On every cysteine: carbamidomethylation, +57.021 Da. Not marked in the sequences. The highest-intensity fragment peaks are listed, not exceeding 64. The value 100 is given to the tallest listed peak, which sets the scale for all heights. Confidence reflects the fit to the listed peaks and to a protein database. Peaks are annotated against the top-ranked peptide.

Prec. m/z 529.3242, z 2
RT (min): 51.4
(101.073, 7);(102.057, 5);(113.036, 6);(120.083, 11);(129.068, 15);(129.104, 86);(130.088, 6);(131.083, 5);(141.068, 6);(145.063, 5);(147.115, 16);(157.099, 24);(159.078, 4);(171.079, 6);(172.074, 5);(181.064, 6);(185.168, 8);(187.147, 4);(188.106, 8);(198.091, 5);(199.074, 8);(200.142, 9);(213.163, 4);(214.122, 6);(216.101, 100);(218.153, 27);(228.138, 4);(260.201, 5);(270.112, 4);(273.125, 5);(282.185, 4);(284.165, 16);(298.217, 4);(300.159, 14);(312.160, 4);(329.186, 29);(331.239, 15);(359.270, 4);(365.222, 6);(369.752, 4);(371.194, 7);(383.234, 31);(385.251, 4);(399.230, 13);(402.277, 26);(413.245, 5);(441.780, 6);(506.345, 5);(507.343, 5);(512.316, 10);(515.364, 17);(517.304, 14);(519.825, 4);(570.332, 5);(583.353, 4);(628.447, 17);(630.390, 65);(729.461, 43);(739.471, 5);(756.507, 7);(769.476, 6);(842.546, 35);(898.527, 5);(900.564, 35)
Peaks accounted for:
129.104: y1-H2O+
130.088: y1-NH3+
147.115: y1+
185.168: internal-LV-CO
188.106: a2+
198.091: b2-H2O+
199.074: b2-NH3+
200.142: y2-H2O+
213.163: internal-LV
216.101: b2+
218.153: y2+
228.138: internal-NL
300.159: internal-LDA
312.160: b3-NH3+
329.186: b3+
331.239: y3+
385.251: y4-NH3+
399.230: internal-VLDA
402.277: y4+
413.245: internal-LDAI
517.304: y5+
630.390: y6+
729.461: y7+
842.546: y8+
Interpretation: TNLVLDAIAK [almost certain]
Mods: none | Molecular formula: C47H84N12O15 | Mass error: +15.1 ppm | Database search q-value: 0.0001 | Protein match: Trigger factor (tig, A0A1D2L5E3) | Location: 358-367 | Protein's organism: Brochothrix thermosphacta | Order not shown by the fragments: T1-N2

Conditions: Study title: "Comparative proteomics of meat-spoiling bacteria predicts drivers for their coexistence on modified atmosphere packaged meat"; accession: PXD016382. Conditions of this sample: material: bacterial cells; medium: meat simulation medium; time: exponential growth phase. The sample was digested using trypsin. MS2 spectra: HCD, acquired on Q Exactive HF-X.